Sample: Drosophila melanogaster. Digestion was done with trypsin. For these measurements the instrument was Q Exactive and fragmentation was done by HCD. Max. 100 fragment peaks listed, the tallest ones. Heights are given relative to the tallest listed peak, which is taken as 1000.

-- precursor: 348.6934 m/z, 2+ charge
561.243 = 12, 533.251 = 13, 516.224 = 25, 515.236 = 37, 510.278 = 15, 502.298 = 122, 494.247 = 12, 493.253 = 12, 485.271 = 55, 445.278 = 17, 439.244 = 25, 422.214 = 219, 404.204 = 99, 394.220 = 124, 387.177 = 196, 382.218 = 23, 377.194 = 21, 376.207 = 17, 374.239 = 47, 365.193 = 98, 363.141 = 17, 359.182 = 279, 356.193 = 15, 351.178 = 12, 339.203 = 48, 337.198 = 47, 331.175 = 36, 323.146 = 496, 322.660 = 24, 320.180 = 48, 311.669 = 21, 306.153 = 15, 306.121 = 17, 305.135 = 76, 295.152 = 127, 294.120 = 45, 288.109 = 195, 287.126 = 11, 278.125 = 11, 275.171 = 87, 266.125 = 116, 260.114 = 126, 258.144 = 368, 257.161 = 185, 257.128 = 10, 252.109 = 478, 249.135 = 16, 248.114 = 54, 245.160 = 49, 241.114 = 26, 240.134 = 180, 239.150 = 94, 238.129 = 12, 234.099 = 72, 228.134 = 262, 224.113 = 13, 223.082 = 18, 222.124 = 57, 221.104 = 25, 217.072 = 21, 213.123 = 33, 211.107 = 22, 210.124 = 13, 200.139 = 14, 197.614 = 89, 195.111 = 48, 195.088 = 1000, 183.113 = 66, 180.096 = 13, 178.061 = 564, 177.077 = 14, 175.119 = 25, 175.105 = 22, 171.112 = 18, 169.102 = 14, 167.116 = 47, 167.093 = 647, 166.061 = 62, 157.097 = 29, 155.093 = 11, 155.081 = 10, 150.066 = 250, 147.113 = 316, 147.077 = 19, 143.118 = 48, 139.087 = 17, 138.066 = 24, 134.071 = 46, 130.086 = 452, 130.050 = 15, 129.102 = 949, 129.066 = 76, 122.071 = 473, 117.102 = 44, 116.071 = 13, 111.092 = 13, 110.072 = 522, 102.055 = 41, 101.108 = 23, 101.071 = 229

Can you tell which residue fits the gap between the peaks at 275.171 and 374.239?
The spacing of 99.068 matches valine (V), whose residue mass is 99.068.

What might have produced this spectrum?
GHGAVQK
Assignment confidence: near certain
Other candidates: none close

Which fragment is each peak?
101.071 [imm. Q] | 101.108 [imm. K] | 110.072 [imm. H] | 129.066 [GA internal] | 129.102 [y1-H2O] | 130.086 [y1-NH3] | 143.118 [AV-CO internal] | 147.113 [y1] | 167.093 [a2] | 171.112 [AV internal] | 177.077 [b2-H2O] | 195.088 [b2] | 200.139 [VQ-CO internal] | 224.113 [a3] | 228.134 [VQ internal] | 234.099 [b3-H2O] | 252.109 [b3] | 257.161 [y2-H2O] | 258.144 [y2-NH3] | 266.125 [HGA internal] | 275.171 [y2] | 295.152 [a4] | 305.135 [b4-H2O] | 311.669 [y6-NH3²⁺] | 320.180 [y6²⁺] | 323.146 [b4] | 356.193 [GAVQ internal] | 365.193 [HGAV internal] | 374.239 [y3] | 394.220 [a5] | 404.204 [b5-H2O] | 422.214 [b5] | 445.278 [y4] | 485.271 [y5-NH3] | 502.298 [y5] | 533.251 [b6-NH3]

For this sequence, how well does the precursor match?
The calculated m/z comes out at 348.6930, for an error of +1.1 ppm.